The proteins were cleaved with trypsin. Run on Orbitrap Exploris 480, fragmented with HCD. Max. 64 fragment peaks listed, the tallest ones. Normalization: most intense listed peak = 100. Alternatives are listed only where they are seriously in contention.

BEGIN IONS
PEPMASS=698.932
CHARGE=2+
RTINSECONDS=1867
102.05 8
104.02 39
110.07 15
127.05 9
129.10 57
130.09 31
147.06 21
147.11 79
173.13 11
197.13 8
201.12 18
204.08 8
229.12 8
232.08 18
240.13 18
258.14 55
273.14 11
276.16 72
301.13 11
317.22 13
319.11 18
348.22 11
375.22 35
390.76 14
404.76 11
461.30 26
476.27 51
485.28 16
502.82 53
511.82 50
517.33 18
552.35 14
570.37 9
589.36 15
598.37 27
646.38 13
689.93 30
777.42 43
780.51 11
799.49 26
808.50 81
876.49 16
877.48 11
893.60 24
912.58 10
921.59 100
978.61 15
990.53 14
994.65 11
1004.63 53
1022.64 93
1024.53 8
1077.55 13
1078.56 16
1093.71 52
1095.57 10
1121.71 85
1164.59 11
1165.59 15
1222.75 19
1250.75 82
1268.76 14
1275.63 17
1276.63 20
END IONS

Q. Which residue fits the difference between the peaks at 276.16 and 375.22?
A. The gap is 99.06, which matches valine (V), residue mass 99.07.

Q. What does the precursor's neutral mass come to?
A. M = (m/z − 1.00728) × 2 = 1395.849 Da.

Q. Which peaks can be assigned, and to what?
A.
* 102.05 = imm. E
* 129.10 = y1-H2O+
* 130.09 = y1-NH3+
* 147.11 = y1+
* 173.13 = int SI-CO
* 201.12 = int SI
* 229.12 = int VE
* 258.14 = y2-H2O+
* 276.16 = y2+
* 348.22 = b7++
* 375.22 = y3+
* 404.76 = b8++
* 461.30 = b9++
* 476.27 = y4+
* 485.28 = b5+
* 502.82 = b10-H2O++
* 511.82 = b10++
* 552.35 = b11-H2O++
* 570.37 = a6+
* 589.36 = y5+
* 598.37 = b6+
* 780.51 = a8+
* 799.49 = y7+
* 808.50 = b8+
* 893.60 = a9+
* 912.58 = y8+
* 921.59 = b9+
* 1004.63 = b10-H2O+
* 1022.64 = b10+
* 1093.71 = a11+
* 1121.71 = b11+
* 1222.75 = a12+
* 1250.75 = b12+

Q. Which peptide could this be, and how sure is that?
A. GASIRIPIITVEK, 99%

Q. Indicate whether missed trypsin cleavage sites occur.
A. Yes: after R5 (1 in all).